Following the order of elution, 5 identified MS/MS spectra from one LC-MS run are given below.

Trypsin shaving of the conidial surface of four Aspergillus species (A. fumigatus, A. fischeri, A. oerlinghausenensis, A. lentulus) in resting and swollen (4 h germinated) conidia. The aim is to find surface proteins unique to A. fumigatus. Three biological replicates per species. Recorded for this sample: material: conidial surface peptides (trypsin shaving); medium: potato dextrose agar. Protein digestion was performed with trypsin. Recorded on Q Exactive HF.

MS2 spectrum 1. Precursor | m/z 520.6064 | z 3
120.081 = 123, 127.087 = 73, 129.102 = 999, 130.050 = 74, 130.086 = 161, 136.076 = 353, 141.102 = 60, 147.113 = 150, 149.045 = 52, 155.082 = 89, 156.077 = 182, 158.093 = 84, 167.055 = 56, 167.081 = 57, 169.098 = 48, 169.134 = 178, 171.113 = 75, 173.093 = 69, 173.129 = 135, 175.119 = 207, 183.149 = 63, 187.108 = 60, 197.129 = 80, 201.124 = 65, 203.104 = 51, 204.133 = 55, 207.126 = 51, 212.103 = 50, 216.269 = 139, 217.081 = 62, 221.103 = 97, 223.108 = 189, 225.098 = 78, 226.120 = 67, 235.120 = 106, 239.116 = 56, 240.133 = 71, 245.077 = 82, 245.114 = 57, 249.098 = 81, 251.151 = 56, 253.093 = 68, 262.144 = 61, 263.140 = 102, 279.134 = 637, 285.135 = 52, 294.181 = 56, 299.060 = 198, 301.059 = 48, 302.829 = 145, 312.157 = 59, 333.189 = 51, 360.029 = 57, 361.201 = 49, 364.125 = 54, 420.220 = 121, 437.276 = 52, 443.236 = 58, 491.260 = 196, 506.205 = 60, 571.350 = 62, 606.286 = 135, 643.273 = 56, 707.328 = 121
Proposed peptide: KIVTEAGGPTDASASR, very likely, 90%
Modifications: none; Protein: K Homology domain-containing protein (CNMCM8927_007346, A0AAN5YNS8)
Interpreted peaks:
120.081 = 123 [n/a], 127.087 = 73 [n/a], 129.102 = 999 [n/a], 130.050 = 74 [n/a], 130.086 = 161 [n/a], 136.076 = 353 [n/a], 141.102 = 60 [n/a], 147.113 = 150 [n/a], 149.045 = 52 [n/a], 155.082 = 89 [n/a], 156.077 = 182 [n/a], 158.093 = 84 [y(1)-NH3], 167.055 = 56 [n/a], 167.081 = 57 [n/a], 169.098 = 48 [n/a], 169.134 = 178 [n/a], 171.113 = 75 [n/a], 173.093 = 69 [n/a], 173.129 = 135 [n/a], 175.119 = 207 [y(1)], 183.149 = 63 [n/a], 187.108 = 60 [n/a], 197.129 = 80 [n/a], 201.124 = 65 [n/a], 203.104 = 51 [n/a], 204.133 = 55 [n/a], 207.126 = 51 [n/a], 212.103 = 50 [n/a], 216.269 = 139 [n/a], 217.081 = 62 [n/a], 221.103 = 97 [n/a], 223.108 = 189 [n/a], 225.098 = 78 [n/a], 226.120 = 67 [n/a], 235.120 = 106 [n/a], 239.116 = 56 [n/a], 240.133 = 71 [n/a], 245.077 = 82 [n/a], 245.114 = 57 [n/a], 249.098 = 81 [n/a], 251.151 = 56 [n/a], 253.093 = 68 [n/a], 262.144 = 61 [n/a], 263.140 = 102 [n/a], 279.134 = 637 [n/a], 285.135 = 52 [n/a], 294.181 = 56 [n/a], 299.060 = 198 [n/a], 301.059 = 48 [n/a], 302.829 = 145 [n/a], 312.157 = 59 [n/a], 333.189 = 51 [y(3)], 360.029 = 57 [n/a], 361.201 = 49 [n/a], 364.125 = 54 [n/a], 420.220 = 121 [y(4)], 437.276 = 52 [n/a], 443.236 = 58 [n/a], 491.260 = 196 [y(5)], 506.205 = 60 [n/a], 571.350 = 62 [b(5)], 606.286 = 135 [y(6)], 643.273 = 56 [n/a], 707.328 = 121 [y(7)]

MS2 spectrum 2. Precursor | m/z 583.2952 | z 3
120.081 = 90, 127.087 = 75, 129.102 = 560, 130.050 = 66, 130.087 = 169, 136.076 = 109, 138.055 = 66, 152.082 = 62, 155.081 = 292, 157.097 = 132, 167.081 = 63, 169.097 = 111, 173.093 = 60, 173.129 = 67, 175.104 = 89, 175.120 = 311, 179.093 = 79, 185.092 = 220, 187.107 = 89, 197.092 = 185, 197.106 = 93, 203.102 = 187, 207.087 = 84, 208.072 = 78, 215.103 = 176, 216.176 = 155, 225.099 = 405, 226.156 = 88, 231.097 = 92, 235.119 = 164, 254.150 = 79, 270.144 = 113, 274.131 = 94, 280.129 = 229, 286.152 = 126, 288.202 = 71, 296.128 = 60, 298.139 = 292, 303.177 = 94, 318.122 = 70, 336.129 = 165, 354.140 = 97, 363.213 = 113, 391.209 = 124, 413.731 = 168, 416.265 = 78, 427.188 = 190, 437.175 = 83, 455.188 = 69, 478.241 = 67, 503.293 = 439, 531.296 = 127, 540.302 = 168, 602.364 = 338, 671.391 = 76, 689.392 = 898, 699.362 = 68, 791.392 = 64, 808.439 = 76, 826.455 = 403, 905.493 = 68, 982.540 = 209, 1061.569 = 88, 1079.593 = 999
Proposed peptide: [Acetyl]-ATTESHPGVHSVSIQR, near certain, 99%
Modifications: acetylation on the N-terminus
Interpreted peaks:
120.081 = 90 [n/a], 127.087 = 75 [int. PG-CO], 129.102 = 560 [int. GV-CO], 130.050 = 66 [n/a], 130.087 = 169 [n/a], 136.076 = 109 [n/a], 138.055 = 66 [n/a], 152.082 = 62 [n/a], 155.081 = 292 [int. PG], 157.097 = 132 [int. GV], 167.081 = 63 [n/a], 169.097 = 111 [n/a], 173.093 = 60 [n/a], 173.129 = 67 [n/a], 175.104 = 89 [n/a], 175.120 = 311 [y(1)], 179.093 = 79 [n/a], 185.092 = 220 [int. TT-H2O], 187.107 = 89 [a(2)], 197.092 = 185 [b(2)-H2O], 197.106 = 93 [n/a], 203.102 = 187 [int. TT], 207.087 = 84 [int. SH-H2O], 208.072 = 78 [n/a], 215.103 = 176 [b(2)], 216.176 = 155 [n/a], 225.099 = 405 [int. SH], 226.156 = 88 [n/a], 231.097 = 92 [int. TE], 235.119 = 164 [int. HP], 254.150 = 79 [int. PGV], 270.144 = 113 [n/a], 274.131 = 94 [n/a], 280.129 = 229 [n/a], 286.152 = 126 [y(2)-NH3], 288.202 = 71 [n/a], 296.128 = 60 [n/a], 298.139 = 292 [b(3)-H2O], 303.177 = 94 [y(2)], 318.122 = 70 [n/a], 336.129 = 165 [int. ESH-H2O], 354.140 = 97 [int. ESH], 363.213 = 113 [n/a], 391.209 = 124 [int. HPGV], 413.731 = 168 [y(7)^2], 416.265 = 78 [y(3)], 427.188 = 190 [b(4)-H2O], 437.175 = 83 [n/a], 455.188 = 69 [int. TESH], 478.241 = 67 [int. PGVHS], 503.293 = 439 [y(4)], 531.296 = 127 [y(10)-H2O^2], 540.302 = 168 [y(10)^2], 602.364 = 338 [y(5)], 671.391 = 76 [y(6)-H2O], 689.392 = 898 [y(6)], 699.362 = 68 [n/a], 791.392 = 64 [n/a], 808.439 = 76 [y(7)-H2O], 826.455 = 403 [y(7)], 905.493 = 68 [n/a], 982.540 = 209 [y(9)], 1061.569 = 88 [n/a], 1079.593 = 999 [y(10)]

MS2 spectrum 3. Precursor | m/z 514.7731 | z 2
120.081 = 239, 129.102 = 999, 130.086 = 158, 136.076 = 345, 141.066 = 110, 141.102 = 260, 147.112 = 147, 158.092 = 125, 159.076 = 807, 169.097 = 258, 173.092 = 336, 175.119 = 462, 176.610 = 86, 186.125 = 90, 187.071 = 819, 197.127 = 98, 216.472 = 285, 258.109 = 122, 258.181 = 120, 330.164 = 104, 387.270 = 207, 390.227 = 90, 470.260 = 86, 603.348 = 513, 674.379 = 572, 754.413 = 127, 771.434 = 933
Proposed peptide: DAAPASELVR, near certain, 99%
Modifications: none
Interpreted peaks:
120.081 = 239 [n/a], 129.102 = 999 [n/a], 130.086 = 158 [n/a], 136.076 = 345 [n/a], 141.066 = 110 [n/a], 141.102 = 260 [int. AP-CO], 147.112 = 147 [n/a], 158.092 = 125 [y(1)-NH3], 159.076 = 807 [a(2)], 169.097 = 258 [int. AP], 173.092 = 336 [n/a], 175.119 = 462 [y(1)], 176.610 = 86 [n/a], 186.125 = 90 [n/a], 187.071 = 819 [b(2)], 197.127 = 98 [n/a], 216.472 = 285 [n/a], 258.109 = 122 [b(3)], 258.181 = 120 [n/a], 330.164 = 104 [int. SEL], 387.270 = 207 [y(3)], 390.227 = 90 [n/a], 470.260 = 86 [n/a], 603.348 = 513 [y(5)], 674.379 = 572 [y(6)], 754.413 = 127 [y(7)-NH3], 771.434 = 933 [y(7)]

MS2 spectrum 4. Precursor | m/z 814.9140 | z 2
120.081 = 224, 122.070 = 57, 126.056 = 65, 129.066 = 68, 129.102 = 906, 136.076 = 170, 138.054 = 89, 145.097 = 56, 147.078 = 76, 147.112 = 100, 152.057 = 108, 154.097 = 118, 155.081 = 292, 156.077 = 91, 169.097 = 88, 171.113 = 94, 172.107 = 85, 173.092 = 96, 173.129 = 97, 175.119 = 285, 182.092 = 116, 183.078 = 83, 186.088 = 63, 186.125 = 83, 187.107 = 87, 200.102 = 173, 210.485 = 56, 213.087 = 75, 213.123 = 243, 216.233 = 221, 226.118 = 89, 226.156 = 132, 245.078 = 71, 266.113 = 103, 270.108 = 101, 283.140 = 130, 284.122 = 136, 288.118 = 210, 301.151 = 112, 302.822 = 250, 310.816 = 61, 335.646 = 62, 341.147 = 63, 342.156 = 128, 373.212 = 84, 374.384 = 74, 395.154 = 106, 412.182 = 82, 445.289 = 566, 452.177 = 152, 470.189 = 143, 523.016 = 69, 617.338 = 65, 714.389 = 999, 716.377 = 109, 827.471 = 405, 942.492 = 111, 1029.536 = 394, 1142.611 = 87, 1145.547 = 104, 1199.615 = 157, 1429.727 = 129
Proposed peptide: QATEGLSDIPGDAKAR, near certain, 99%
Modifications: none
Interpreted peaks:
120.081 = 224 [n/a], 122.070 = 57 [n/a], 126.056 = 65 [n/a], 129.066 = 68 [n/a], 129.102 = 906 [n/a], 136.076 = 170 [n/a], 138.054 = 89 [n/a], 145.097 = 56 [int. AT-CO], 147.078 = 76 [n/a], 147.112 = 100 [n/a], 152.057 = 108 [n/a], 154.097 = 118 [n/a], 155.081 = 292 [int. PG], 156.077 = 91 [n/a], 169.097 = 88 [n/a], 171.113 = 94 [int. GL], 172.107 = 85 [a(2)], 173.092 = 96 [int. AT], 173.129 = 97 [n/a], 175.119 = 285 [y(1)], 182.092 = 116 [b(2)-H2O], 183.078 = 83 [b(2)-NH3], 186.088 = 63 [n/a], 186.125 = 83 [n/a], 187.107 = 87 [n/a], 200.102 = 173 [b(2)], 210.485 = 56 [n/a], 213.087 = 75 [n/a], 213.123 = 243 [n/a], 216.233 = 221 [n/a], 226.118 = 89 [n/a], 226.156 = 132 [n/a], 245.078 = 71 [n/a], 266.113 = 103 [n/a], 270.108 = 101 [int. PGD], 283.140 = 130 [b(3)-H2O], 284.122 = 136 [b(3)-NH3], 288.118 = 210 [int. TEG], 301.151 = 112 [b(3)], 302.822 = 250 [n/a], 310.816 = 61 [n/a], 335.646 = 62 [n/a], 341.147 = 63 [int. PGDA], 342.156 = 128 [n/a], 373.212 = 84 [n/a], 374.384 = 74 [n/a], 395.154 = 106 [n/a], 412.182 = 82 [b(4)-H2O], 445.289 = 566 [y(4)], 452.177 = 152 [n/a], 470.189 = 143 [b(5)-NH3], 523.016 = 69 [n/a], 617.338 = 65 [y(6)], 714.389 = 999 [y(7)], 716.377 = 109 [n/a], 827.471 = 405 [y(8)], 942.492 = 111 [y(9)], 1029.536 = 394 [y(10)], 1142.611 = 87 [y(11)], 1145.547 = 104 [n/a], 1199.615 = 157 [n/a], 1429.727 = 129 [y(14)]

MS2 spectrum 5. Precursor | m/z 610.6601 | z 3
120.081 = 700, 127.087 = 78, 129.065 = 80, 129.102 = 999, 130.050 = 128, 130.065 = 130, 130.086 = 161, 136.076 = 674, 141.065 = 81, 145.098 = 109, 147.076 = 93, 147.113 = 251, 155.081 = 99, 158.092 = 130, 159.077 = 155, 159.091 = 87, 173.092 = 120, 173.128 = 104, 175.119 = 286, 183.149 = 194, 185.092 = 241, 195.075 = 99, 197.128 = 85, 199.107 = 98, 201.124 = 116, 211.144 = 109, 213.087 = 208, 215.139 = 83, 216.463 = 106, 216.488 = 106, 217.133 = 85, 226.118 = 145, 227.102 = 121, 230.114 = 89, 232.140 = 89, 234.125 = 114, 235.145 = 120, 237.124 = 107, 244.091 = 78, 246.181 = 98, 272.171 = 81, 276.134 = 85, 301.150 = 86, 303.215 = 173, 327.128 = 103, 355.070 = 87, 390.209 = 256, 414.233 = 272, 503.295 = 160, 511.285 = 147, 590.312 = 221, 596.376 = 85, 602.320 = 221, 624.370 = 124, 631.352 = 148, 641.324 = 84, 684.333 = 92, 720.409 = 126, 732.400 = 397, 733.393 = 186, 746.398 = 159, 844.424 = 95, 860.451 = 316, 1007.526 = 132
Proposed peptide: KGDLPISTGTNGVDQTVK, near certain, 99%
Modifications: none; Protein: Heat shock protein hsp88 (ALT_8010, A0AAN5YSI4)
Interpreted peaks:
120.081 = 700 [n/a], 127.087 = 78 [n/a], 129.065 = 80 [n/a], 129.102 = 999 [y(1)-H2O], 130.050 = 128 [n/a], 130.065 = 130 [n/a], 130.086 = 161 [y(1)-NH3], 136.076 = 674 [n/a], 141.065 = 81 [n/a], 145.098 = 109 [n/a], 147.076 = 93 [n/a], 147.113 = 251 [y(1)], 155.081 = 99 [n/a], 158.092 = 130 [n/a], 159.077 = 155 [n/a], 159.091 = 87 [n/a], 173.092 = 120 [n/a], 173.128 = 104 [n/a], 175.119 = 286 [n/a], 183.149 = 194 [n/a], 185.092 = 241 [n/a], 195.075 = 99 [n/a], 197.128 = 85 [n/a], 199.107 = 98 [b(4)-NH3^2], 201.124 = 116 [n/a], 211.144 = 109 [n/a], 213.087 = 208 [n/a], 215.139 = 83 [n/a], 216.463 = 106 [n/a], 216.488 = 106 [n/a], 217.133 = 85 [n/a], 226.118 = 145 [n/a], 227.102 = 121 [n/a], 230.114 = 89 [n/a], 232.140 = 89 [n/a], 234.125 = 114 [n/a], 235.145 = 120 [n/a], 237.124 = 107 [n/a], 244.091 = 78 [n/a], 246.181 = 98 [y(2)], 272.171 = 81 [n/a], 276.134 = 85 [n/a], 301.150 = 86 [b(3)], 303.215 = 173 [n/a], 327.128 = 103 [n/a], 355.070 = 87 [n/a], 390.209 = 256 [n/a], 414.233 = 272 [b(4)], 503.295 = 160 [n/a], 511.285 = 147 [b(5)], 590.312 = 221 [y(5)], 596.376 = 85 [a(6)], 602.320 = 221 [n/a], 624.370 = 124 [b(6)], 631.352 = 148 [n/a], 641.324 = 84 [n/a], 684.333 = 92 [n/a], 720.409 = 126 [n/a], 732.400 = 397 [n/a], 733.393 = 186 [n/a], 746.398 = 159 [y(7)], 844.424 = 95 [n/a], 860.451 = 316 [y(8)], 1007.526 = 132 [n/a]